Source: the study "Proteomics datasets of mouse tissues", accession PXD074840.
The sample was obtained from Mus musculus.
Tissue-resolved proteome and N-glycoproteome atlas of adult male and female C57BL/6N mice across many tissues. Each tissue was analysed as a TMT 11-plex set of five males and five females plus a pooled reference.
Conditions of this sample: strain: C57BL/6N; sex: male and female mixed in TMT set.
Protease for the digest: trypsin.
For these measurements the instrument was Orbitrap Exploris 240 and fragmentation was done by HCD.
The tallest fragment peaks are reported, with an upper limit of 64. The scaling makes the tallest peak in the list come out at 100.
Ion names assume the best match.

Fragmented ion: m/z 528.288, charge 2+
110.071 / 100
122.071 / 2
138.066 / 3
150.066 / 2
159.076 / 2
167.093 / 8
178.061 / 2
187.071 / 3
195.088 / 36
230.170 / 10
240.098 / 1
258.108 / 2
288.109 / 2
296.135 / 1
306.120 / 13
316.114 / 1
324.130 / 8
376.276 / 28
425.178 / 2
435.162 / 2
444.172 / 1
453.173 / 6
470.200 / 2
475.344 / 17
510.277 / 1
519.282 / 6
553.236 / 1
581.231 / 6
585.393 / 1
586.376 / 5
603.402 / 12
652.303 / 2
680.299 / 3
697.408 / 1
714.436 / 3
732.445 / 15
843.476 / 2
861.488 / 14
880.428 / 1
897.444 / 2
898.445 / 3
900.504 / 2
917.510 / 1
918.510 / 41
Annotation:
- y1, 376.28
- y2, 475.34
- y3, 603.40
- y4, 732.45
- y5, 861.49
- y6, 918.51
- b2, 195.09
- b3, 324.13
- b4, 453.17
- b5, 581.23
- b6, 680.30
- y3-H2O, 585.39
- y3-NH3, 586.38
- y4-H2O, 714.44
- y5-H2O, 843.48
- y6-H2O, 900.50
- b3-H2O, 306.12
- b4-H2O, 435.16
- a2, 167.09
- a3, 296.14
- a4, 425.18
- a5, 553.24
- a6, 652.30
- precursor-H2O²⁺, 519.28
- internal-GE-CO, 159.08
- internal-GE, 187.07
- internal-EQ-H2O, 240.10
- internal-EQ, 258.11
- internal-GEE, 316.11
- internal-GEEQ, 444.17
- immonium H, 110.07
- whole tag, 230.17
Match: HGEEQVK(+229.16)
How sure: almost certain, 99%
Close rivals: -
Modifications: a TMT 6/10/11-plex tag on K7 | Formula: C42[13C]4H75N12[15N]O15 | Cleavages seen: 6 of 6 | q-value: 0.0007 | Taxon: Mus musculus | Measured neutral mass: 1054.561 Da | Stretches of unproven order: none